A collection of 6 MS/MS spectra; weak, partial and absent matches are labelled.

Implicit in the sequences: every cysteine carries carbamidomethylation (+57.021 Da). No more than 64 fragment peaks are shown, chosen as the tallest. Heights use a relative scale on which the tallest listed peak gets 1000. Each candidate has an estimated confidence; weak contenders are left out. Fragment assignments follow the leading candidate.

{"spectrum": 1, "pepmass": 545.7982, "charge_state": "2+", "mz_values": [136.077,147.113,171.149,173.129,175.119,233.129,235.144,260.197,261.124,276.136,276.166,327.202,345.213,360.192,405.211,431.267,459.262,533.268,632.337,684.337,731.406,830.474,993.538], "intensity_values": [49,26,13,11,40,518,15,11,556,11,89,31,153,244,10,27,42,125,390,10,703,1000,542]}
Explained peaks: 136.08: imm(Y) | 175.12: y1 | 233.13: a2 | 261.12: b2 | 276.17: y2 | 327.20: int. VVQ | 360.19: b3 | 405.21: y3 | 431.27: a4 | 459.26: b4 | 533.27: y4 | 632.34: y5 | 731.41: y6 | 830.47: y7 | 993.54: y8
Candidates, best first:
1. PYVVVQETR [99%]
Modifications: none | Order not shown by the fragments: none

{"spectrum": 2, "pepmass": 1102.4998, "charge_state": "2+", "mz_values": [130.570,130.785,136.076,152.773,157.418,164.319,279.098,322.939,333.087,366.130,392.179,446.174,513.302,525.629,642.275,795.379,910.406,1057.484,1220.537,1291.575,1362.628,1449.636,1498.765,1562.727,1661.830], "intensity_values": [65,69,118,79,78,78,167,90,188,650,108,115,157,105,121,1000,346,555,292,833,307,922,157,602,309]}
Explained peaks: 136.08: imm(Y) | 279.10: int. YD | 366.13: b3 | 642.28: b5 | 795.38: y6 | 910.41: y7 | 1057.48: y8 | 1220.54: y9 | 1291.58: y10 | 1362.63: y11 | 1449.64: y12 | 1562.73: y13
Candidates, best first:
1. SYDYLLSAAYFN[+0.9840]NYQTNR [95%]
Modifications: deamidation on N12 | Order not shown by the fragments: S1-D3, Y4-L5, N13-R18

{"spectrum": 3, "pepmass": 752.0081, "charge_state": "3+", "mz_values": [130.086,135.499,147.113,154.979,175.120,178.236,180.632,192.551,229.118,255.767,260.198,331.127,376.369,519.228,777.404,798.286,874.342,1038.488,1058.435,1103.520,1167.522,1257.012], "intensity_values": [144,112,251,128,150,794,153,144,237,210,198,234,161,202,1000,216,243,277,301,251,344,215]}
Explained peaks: 130.09: y1-NH3 | 147.11: y1 | 229.12: b2 | 260.20: y2 | 331.13: int. SNE | 777.40: y7 | 874.34: b8 | 1038.49: y9 | 1103.52: y10-CH4SO | 1167.52: y10
Candidates, best first:
1. IDEDSNEAIVENM[+15.9949]SDDSLIK at M+1 [90%]
Modifications: oxidation on M13 | Order not shown by the fragments: I1-D2, E3-A8, I9-V10, N12-M13, S14-L18

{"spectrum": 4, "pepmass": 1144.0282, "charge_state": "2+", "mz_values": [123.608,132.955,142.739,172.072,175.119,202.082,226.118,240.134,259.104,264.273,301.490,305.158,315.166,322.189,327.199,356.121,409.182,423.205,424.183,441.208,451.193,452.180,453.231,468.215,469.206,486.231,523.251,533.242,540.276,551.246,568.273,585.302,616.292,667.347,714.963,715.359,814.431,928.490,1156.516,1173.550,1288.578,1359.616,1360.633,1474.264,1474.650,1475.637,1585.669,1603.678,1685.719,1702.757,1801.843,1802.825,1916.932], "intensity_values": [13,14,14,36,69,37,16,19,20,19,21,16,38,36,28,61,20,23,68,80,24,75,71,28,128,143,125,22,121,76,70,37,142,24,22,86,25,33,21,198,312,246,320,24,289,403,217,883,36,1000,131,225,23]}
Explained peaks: 172.07: b2 | 175.12: y1 | 202.08: int. NS | 259.10: b3 | 305.16: y2-NH3 | 315.17: int. SNL | 322.19: y2 | 356.12: b4-NH3 | 453.23: y3 | 468.22: b5-H2O | 469.21: b5-NH3 | 486.23: b5 | 568.27: b6-NH3 | 585.30: b6 | 616.29: y4 | 667.35: b7-NH3 | 715.36: y5 | 814.43: y6 | 1156.52: y9-NH3 | 1173.55: y9 | 1288.58: y10 | 1359.62: y11 | 1474.65: y12 | 1585.67: y13-H2O | 1603.68: y13 | 1685.72: y14-NH3 | 1702.76: y14 | 1801.84: y15
Candidates, best first:
1. GNSNLVVEN[+0.9840]ADMNNVVYMFR [99%]
Modifications: deamidation on N9 | Order not shown by the fragments: G1-N2, N4-L5, M12-N14

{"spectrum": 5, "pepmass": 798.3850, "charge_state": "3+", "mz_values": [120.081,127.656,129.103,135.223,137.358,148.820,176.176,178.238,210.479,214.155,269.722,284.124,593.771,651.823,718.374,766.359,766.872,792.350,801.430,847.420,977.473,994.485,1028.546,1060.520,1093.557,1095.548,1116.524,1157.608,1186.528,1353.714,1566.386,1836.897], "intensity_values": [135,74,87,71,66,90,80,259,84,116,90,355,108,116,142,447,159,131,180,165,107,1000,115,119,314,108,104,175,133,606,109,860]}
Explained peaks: 120.08: imm(F) | 129.10: y1-H2O | 593.77: b10++ | 718.37: y7 | 847.42: y8 | 977.47: y9-NH3 | 994.49: y9 | 1093.56: y10 | 1186.53: b10
Candidates, best first:
1. FPEKPSPDQCLVFEDSVNGVK at M+1 [90%]
Modifications: only the fixed ones | Order not shown by the fragments: F1-C10, D15-K21

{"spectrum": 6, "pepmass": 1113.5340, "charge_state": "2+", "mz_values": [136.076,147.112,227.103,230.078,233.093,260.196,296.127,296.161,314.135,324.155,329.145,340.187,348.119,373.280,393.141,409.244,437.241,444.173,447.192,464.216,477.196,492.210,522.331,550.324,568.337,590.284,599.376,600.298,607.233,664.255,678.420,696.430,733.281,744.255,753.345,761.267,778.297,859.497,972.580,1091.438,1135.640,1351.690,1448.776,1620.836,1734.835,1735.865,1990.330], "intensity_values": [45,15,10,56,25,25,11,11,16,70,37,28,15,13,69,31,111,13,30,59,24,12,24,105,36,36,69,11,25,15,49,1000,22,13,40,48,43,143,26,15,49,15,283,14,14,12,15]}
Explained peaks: 136.08: imm(Y) | 147.11: y1 | 227.10: int. PE | 230.08: int. N[+0.9840]N | 260.20: y2 | 296.13: int. PSE-H2O | 314.14: int. PSE | 324.16: int. PPE | 329.15: int. N[+0.9840]NV | 340.19: int. PEI | 373.28: y3 | 393.14: b3 | 437.24: int. PPEI | 444.17: int. N[+0.9840]NVD | 464.22: a4 | 477.20: int. PSEY | 492.21: b4 | 550.32: int. PPEIL | 590.28: int. PSEYL | 599.38: y5 | 607.23: b5 | 664.26: b6 | 678.42: y6-H2O | 696.43: y6 | 753.35: int. PSEYLY | 761.27: b7-NH3 | 778.30: b7 | 859.50: y7 | 972.58: y8 | 1091.44: b10 | 1135.64: y9 | 1351.69: y11 | 1448.78: y12 | 1734.84: y15
Candidates, best first:
1. YN[+0.9840]NVDGNPSEYLYPPEILK [55%]
2. YNN[+0.9840]VDGNPSEYLYPPEILK [45%]
The doubt is over which residue is modified.

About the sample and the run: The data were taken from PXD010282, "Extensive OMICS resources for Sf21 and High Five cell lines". Species in the dataset: Spodoptera frugiperda and Trichoplusia ni. The proteins had been digested by trypsin. The peak lists were processed by MaxQuant, which moves fragments of known charge to their 1+ m/z.